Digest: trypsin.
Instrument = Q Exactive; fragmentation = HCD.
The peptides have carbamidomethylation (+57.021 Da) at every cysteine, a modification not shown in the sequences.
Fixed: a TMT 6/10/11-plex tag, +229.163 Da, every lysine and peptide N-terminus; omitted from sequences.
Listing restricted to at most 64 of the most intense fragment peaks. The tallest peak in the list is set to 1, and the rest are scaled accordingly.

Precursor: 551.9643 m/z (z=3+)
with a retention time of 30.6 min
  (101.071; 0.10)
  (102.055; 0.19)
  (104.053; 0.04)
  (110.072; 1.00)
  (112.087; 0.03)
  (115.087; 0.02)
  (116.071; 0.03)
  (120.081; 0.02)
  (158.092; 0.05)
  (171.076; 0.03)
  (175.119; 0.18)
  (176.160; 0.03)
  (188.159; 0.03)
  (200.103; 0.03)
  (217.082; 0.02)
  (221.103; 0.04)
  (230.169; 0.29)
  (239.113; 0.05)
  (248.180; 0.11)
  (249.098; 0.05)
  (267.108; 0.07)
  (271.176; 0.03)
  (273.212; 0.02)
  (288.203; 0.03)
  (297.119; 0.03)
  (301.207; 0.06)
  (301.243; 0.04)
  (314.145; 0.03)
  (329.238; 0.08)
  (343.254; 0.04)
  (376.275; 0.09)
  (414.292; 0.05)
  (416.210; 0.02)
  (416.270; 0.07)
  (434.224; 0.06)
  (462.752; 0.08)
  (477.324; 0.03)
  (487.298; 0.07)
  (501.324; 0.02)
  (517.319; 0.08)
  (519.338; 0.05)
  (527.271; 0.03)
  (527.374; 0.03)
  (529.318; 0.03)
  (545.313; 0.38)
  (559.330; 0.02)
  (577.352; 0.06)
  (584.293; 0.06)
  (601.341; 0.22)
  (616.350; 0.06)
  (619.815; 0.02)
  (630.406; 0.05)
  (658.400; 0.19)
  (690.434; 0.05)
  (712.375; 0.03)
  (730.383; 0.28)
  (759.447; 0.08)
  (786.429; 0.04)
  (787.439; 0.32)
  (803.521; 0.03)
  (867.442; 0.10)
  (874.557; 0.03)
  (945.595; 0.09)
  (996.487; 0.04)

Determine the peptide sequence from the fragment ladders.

The neutral mass is 1652.871 Da for the 3+ precursor at m/z 551.9643.

y series, reading in from the C-terminus, initial value water plus a proton (19.018):
y1 175.119: +156.101 = R
y2 288.203: +113.084 = L/I
y4 487.298: +199.095 = a gap that fits A + Q (order open)
y5 601.341: +114.043 = N
y6 730.383: +129.042 = E
y7 867.442: +137.059 = H
y8 996.487: +129.045 = E
The last y ion falls 657.39 short of MH+, which corresponds to a gap (residues unknown)

b ions read from the N-terminal end; the starting point is a proton (1.007):
b1 329.238: +328.231 = V with the terminal +229.16
b2 416.270: +87.032 = S
b3 545.313: +129.043 = E
b4 658.400: +113.087 = L/I
b5 787.439: +129.039 = E

Putting the steps together: VSELEHEN[gap 199.095]LR. This is not a full sequence. I and L are not distinguished.

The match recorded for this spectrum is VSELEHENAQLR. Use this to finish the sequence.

Gap 199.095 -> AQ (199.096)
Its calculated mass is 1652.868 Da, and the precursor gives 1652.871.

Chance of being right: 99%
Interpreted peaks:
- 110.07: imm(H)
- 545.31: b3
- 787.44: b5
- 230.17: intact tag
- 730.38: y6
- 601.34: y5
- 658.40: b4
- 102.06: imm(E)
- 175.12: y1
- 101.07: imm(Q)
- 867.44: y7
- 462.75: b6(2+)
- 329.24: b1
- 517.32: a3
- 759.45: a5
- 267.11: int(EH)
- 487.30: y4
- 416.27: b2
- 434.22: y7(2+)
- 584.29: b8(2+)
- 249.10: int(EH-H2O)
- 158.09: y1-NH3
- 239.11: int(EH-CO)
- 630.41: a4
- 996.49: y8
- 301.24: a1
- 314.15: int(NAQ)
- 112.09: imm(R-NH3)
- 288.20: y2
- 271.18: y2-NH3
- 200.10: int(AQ)
- 712.38: y6-H2O
- 527.27: b7(2+)
- 217.08: int(SE)
- 619.82: b9(2+)